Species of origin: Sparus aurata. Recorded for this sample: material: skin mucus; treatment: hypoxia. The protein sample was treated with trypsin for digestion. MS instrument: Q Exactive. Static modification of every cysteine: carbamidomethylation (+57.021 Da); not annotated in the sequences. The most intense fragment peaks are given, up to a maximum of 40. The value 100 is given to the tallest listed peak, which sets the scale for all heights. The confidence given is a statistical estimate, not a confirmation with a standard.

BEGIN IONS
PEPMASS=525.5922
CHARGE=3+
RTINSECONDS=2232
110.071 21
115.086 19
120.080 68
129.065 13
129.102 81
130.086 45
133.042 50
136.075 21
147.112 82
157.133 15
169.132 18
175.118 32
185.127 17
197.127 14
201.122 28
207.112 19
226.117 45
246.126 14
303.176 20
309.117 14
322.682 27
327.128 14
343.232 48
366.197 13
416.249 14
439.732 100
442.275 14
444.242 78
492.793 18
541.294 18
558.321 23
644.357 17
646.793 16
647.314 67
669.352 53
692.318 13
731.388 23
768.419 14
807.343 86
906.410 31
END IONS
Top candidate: KSDIPQVCGSCPVK - firm, 99%
Mods: only the fixed ones
Calculated mass: 1573.7592 Da
Mass error: -2.8 ppm
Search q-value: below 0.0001
Species: Sparus aurata
Peaks accounted for:
y1-H2O: 129.102
y1-NH3: 130.086
immonium C(cam): 133.042
y1: 147.112
y3: 343.232
a4: 416.249
b4: 444.242
b5: 541.294
y6: 647.314
b6: 669.352
b7: 768.419
y7: 807.343
y8: 906.410